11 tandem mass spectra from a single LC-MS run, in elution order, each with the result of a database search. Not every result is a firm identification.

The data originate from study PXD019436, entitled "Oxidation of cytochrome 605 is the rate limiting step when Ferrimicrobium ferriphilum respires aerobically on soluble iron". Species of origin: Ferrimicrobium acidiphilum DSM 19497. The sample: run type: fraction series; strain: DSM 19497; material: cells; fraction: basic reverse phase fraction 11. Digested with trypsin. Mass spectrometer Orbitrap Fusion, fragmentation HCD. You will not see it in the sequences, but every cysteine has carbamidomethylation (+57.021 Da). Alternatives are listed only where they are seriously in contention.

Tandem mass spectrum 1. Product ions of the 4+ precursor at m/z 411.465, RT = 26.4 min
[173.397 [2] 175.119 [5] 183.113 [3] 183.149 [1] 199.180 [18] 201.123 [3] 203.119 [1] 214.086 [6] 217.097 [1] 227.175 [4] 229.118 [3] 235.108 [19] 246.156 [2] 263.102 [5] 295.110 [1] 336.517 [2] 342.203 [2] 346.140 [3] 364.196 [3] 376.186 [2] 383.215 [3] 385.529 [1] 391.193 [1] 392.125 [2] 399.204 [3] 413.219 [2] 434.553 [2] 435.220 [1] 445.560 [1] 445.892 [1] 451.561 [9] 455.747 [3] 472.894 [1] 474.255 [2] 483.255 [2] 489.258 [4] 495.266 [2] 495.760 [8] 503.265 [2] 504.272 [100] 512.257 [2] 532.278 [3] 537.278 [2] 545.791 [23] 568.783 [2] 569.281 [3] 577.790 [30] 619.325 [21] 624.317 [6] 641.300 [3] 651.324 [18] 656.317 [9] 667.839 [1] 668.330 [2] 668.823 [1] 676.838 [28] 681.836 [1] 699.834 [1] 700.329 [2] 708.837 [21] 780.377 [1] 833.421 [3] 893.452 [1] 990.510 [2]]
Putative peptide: LLDFM[+15.9949]PIREEHAR (confident, 99%)
Order not fixed by the main ion series: none
Fragment assignments: [(175.119, "y(1)"), (246.156, "y(2)"), (383.215, "y(3)"), (512.257, "y(4)"), (641.300, "y(5)"), (399.204, "y(6)^2"), (455.747, "y(7)^2"), (504.272, "y(8)^2"), (336.517, "y(8)^3"), (577.790, "y(9)^2"), (385.529, "y(9)^3"), (651.324, "y(10)^2"), (434.553, "y(10)^3"), (708.837, "y(11)^2"), (472.894, "y(11)^3"), (227.175, "b(2)"), (342.203, "b(3)"), (780.377, "y(6)-17"), (893.452, "y(7)-17"), (990.510, "y(8)-17"), (495.266, "y(8)-18^2"), (495.760, "y(8)-17^2"), (545.791, "y(9)-64^2"), (568.783, "y(9)-18^2"), (569.281, "y(9)-17^2"), (619.325, "y(10)-64^2"), (676.838, "y(11)-64^2"), (699.834, "y(11)-18^2"), (700.329, "y(11)-17^2"), (199.180, "a(2)"), (201.123, "internal LD-28"), (229.118, "internal LD"), (235.108, "internal DF-28"), (263.102, "internal DF"), (295.110, "internal FM[+15.9949]"), (376.186, "internal LDF")]

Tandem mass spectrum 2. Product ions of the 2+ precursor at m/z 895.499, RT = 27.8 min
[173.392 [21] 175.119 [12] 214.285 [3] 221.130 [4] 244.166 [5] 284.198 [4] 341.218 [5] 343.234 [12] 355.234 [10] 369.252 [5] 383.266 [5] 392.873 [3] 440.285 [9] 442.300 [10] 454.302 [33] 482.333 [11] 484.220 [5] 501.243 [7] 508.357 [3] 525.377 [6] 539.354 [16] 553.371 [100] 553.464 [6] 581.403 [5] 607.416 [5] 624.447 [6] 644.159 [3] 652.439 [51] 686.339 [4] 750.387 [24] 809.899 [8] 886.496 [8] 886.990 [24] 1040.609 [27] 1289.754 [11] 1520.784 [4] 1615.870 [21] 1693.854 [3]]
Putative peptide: LREHVDTLIVIPNDR (probable, 90%)
Order not fixed by the main ion series: L1-R2, E3-D6, T7-I11, P12-D14
Fragment assignments: [(175.119, "y(1)"), (501.243, "y(4)"), (1040.609, "y(9)"), (1520.784, "y(13)"), (750.387, "b(6)"), (1289.754, "b(11)"), (1615.870, "b(14)"), (484.220, "y(4)-17"), (886.496, "precursor-18^2"), (886.990, "precursor-17^2")]

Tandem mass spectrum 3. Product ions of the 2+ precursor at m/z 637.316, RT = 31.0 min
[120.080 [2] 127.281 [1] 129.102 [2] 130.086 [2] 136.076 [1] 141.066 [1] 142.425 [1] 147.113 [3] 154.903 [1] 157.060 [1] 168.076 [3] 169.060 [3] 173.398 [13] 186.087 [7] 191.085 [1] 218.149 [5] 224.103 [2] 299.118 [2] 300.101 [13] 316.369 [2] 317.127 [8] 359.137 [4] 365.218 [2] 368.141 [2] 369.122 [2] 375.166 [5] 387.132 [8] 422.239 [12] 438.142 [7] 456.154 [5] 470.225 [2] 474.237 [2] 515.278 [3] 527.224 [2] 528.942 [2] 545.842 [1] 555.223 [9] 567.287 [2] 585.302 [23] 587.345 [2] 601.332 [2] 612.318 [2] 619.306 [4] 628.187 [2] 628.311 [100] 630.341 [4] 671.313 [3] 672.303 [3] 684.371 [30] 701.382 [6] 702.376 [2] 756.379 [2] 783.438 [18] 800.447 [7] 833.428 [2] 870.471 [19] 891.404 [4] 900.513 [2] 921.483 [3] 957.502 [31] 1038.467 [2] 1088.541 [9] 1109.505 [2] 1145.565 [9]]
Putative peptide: QGMSSVVYGFAK (confident, 99%)
Order not fixed by the main ion series: none
Fragment assignments: [(147.113, "y(1)"), (218.149, "y(2)"), (365.218, "y(3)"), (422.239, "y(4)"), (585.302, "y(5)"), (684.371, "y(6)"), (783.438, "y(7)"), (870.471, "y(8)"), (957.502, "y(9)"), (1088.541, "y(10)"), (1145.565, "y(11)"), (186.087, "b(2)"), (317.127, "b(3)"), (129.102, "y(1)-18"), (130.086, "y(1)-17"), (168.076, "b(2)-18"), (169.060, "b(2)-17"), (299.118, "b(3)-18"), (300.101, "b(3)-17"), (387.132, "b(4)-17"), (671.313, "b(7)-18"), (672.303, "b(7)-17"), (891.404, "b(9)-18"), (1038.467, "b(10)-18"), (1109.505, "b(11)-18"), (628.311, "precursor-18^2"), (120.080, "F immonium"), (136.076, "Y immonium")]

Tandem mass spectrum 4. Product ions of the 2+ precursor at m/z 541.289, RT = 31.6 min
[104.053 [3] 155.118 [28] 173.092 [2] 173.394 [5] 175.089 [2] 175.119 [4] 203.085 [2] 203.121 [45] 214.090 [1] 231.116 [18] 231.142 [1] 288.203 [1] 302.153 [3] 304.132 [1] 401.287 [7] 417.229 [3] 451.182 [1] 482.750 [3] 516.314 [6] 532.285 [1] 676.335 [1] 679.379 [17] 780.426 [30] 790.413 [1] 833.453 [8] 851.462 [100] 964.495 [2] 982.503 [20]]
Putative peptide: VMATYDLLR (confident, 99%)
Order not fixed by the main ion series: none
Fragment assignments: [(175.119, "y(1)"), (288.203, "y(2)"), (401.287, "y(3)"), (516.314, "y(4)"), (679.379, "y(5)"), (780.426, "y(6)"), (851.462, "y(7)"), (982.503, "y(8)"), (231.116, "b(2)"), (302.153, "b(3)"), (833.453, "y(7)-18"), (417.229, "y(7)-18^2"), (964.495, "y(8)-18"), (482.750, "y(8)-18^2"), (203.121, "a(2)"), (532.285, "precursor-18^2"), (173.092, "internal AT"), (175.089, "internal MA-28"), (203.085, "internal MA"), (304.132, "internal MAT"), (451.182, "internal ATYD"), (104.053, "M immonium")]

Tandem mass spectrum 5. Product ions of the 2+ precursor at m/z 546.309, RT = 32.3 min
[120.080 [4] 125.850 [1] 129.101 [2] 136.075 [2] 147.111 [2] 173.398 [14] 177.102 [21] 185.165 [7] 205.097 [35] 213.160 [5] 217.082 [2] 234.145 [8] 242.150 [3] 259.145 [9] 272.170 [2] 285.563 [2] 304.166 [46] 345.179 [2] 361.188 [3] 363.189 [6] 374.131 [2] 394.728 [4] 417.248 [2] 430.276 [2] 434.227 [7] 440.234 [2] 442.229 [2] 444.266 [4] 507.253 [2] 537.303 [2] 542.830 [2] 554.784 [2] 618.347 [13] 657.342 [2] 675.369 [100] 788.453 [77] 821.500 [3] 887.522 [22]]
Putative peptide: GFVLGAIAESK (confident, 99%)
Order not fixed by the main ion series: G1-F2, A6-I7
Fragment assignments: [(147.111, "y(1)"), (234.145, "y(2)"), (363.189, "y(3)"), (434.227, "y(4)"), (618.347, "y(6)"), (675.369, "y(7)"), (788.453, "y(8)"), (394.728, "y(8)^2"), (887.522, "y(9)"), (444.266, "y(9)^2"), (205.097, "b(2)"), (304.166, "b(3)"), (417.248, "b(4)"), (129.101, "y(1)-18"), (345.179, "y(3)-18"), (177.102, "a(2)"), (537.303, "precursor-18^2"), (185.165, "internal VL-28"), (213.160, "internal VL"), (217.082, "internal ES"), (242.150, "internal LGA"), (120.080, "F immonium")]

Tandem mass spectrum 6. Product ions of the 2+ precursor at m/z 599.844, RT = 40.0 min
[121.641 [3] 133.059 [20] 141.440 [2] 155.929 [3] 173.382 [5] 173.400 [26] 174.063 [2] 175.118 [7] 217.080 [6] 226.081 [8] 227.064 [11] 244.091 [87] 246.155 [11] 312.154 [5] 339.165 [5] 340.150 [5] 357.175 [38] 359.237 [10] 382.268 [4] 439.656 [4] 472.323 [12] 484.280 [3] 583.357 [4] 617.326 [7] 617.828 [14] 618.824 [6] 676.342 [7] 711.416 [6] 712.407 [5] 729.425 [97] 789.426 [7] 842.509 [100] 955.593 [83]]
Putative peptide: DQLLEQLLAR (confident, 99%)
Order not fixed by the main ion series: D1-Q2, E5-Q6
Fragment assignments: [(175.118, "y(1)"), (246.155, "y(2)"), (359.237, "y(3)"), (472.323, "y(4)"), (729.425, "y(6)"), (842.509, "y(7)"), (955.593, "y(8)"), (244.091, "b(2)"), (357.175, "b(3)"), (583.357, "y(5)-17"), (711.416, "y(6)-18"), (226.081, "b(2)-18"), (227.064, "b(2)-17"), (339.165, "b(3)-18"), (340.150, "b(3)-17")]

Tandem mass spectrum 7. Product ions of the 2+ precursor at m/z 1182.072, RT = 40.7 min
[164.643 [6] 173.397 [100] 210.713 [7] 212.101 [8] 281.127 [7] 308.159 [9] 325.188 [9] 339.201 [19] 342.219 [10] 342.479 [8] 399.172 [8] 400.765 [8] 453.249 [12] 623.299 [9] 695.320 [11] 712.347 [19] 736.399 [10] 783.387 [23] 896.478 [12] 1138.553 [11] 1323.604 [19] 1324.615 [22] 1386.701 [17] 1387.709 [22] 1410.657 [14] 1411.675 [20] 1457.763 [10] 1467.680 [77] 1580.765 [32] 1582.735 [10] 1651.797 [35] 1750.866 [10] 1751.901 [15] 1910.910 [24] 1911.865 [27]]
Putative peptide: NPLQCVALGSGQCLEEFEALK (confident, 99%)
Order not fixed by the main ion series: N1-P2, G11-Q12, C13-E15, E16-K21
Fragment assignments: [(736.399, "y(6)"), (1138.553, "y(9)"), (1323.604, "y(11)"), (1410.657, "y(12)"), (1467.680, "y(13)"), (1580.765, "y(14)"), (1651.797, "y(15)"), (1750.866, "y(16)"), (1910.910, "y(17)"), (212.101, "b(2)"), (325.188, "b(3)"), (453.249, "b(4)"), (712.347, "b(6)"), (783.387, "b(7)"), (896.478, "b(8)"), (308.159, "b(3)-17"), (695.320, "b(6)-17"), (339.201, "internal PLQ"), (1324.615, "y(11) iso1")]

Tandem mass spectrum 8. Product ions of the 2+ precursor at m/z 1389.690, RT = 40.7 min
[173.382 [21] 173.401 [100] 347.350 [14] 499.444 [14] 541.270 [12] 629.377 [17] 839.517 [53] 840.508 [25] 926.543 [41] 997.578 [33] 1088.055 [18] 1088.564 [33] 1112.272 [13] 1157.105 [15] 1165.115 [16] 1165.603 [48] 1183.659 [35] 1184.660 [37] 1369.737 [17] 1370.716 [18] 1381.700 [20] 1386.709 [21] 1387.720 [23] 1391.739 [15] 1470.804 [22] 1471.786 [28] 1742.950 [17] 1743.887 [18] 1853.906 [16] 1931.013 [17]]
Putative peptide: SSSTSPSGSATSGTITWWASPIAQVGVR (probable, 90%)
Order not fixed by the main ion series: S1-S5, P6-I15, P21-I22, A23-R28
Fragment assignments: [(629.377, "y(6)"), (839.517, "y(8)"), (926.543, "y(9)"), (997.578, "y(10)"), (1183.659, "y(11)"), (1369.737, "y(12)"), (1470.804, "y(13)"), (1165.115, "y(23)^2"), (1184.660, "y(11) iso1")]

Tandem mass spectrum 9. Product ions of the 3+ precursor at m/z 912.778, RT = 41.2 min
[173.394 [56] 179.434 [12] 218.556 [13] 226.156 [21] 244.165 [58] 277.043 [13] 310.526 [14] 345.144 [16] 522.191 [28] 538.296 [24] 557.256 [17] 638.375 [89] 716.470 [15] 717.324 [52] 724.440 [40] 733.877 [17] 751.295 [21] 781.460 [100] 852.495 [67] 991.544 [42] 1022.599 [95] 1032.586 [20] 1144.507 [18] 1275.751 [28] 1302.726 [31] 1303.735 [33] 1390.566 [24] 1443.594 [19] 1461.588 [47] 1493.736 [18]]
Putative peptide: LIDDM[+15.9949]FETMYDAPGVGLAGPQVGVPK (possible, 45%) or LIDDMFETM[+15.9949]YDAPGVGLAGPQVGVPK (possible, 45%)
Fragment assignments for the leading candidate: [(244.165, "y(2)"), (724.440, "y(7)"), (781.460, "y(8)"), (852.495, "y(9)"), (1022.599, "y(11)"), (1275.751, "y(14)"), (638.375, "y(14)^2"), (1390.566, "b(11)"), (1461.588, "b(12)"), (226.156, "y(2)-18"), (1443.594, "b(12)-18")]

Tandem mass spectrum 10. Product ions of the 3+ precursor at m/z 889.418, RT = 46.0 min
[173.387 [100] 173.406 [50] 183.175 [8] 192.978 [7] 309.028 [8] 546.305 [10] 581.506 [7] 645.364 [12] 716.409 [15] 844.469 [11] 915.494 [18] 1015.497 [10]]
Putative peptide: EPMSWTPVTDYSDEIAQAVQTAAR (possible, 60%)
Fragment assignments: [(546.305, "y(5)"), (645.364, "y(6)"), (716.409, "y(7)"), (844.469, "y(8)"), (915.494, "y(9)")]

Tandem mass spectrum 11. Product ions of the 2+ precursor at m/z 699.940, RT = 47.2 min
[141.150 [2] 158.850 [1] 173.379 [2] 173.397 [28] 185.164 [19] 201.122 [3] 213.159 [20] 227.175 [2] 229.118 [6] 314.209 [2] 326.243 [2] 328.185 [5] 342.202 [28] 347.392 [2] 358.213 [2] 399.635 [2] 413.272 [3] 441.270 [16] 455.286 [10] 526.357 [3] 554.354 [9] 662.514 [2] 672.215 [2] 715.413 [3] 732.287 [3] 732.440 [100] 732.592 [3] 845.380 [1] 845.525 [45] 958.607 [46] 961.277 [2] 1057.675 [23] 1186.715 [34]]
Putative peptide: LVEVLIPFLVTR (probable, 90%)
Order not fixed by the main ion series: L1-V2, P7-R12
Fragment assignments: [(732.440, "y(6)"), (845.525, "y(7)"), (958.607, "y(8)"), (1057.675, "y(9)"), (1186.715, "y(10)"), (213.159, "b(2)"), (342.202, "b(3)"), (441.270, "b(4)"), (554.354, "b(5)"), (715.413, "y(6)-17"), (185.164, "a(2)"), (314.209, "a(3)"), (413.272, "a(4)"), (526.357, "a(5)"), (201.122, "internal VT"), (227.175, "internal LI"), (229.118, "internal VE"), (326.243, "internal VLI"), (328.185, "internal VEV"), (358.213, "internal IPF"), (455.286, "internal EVLI")]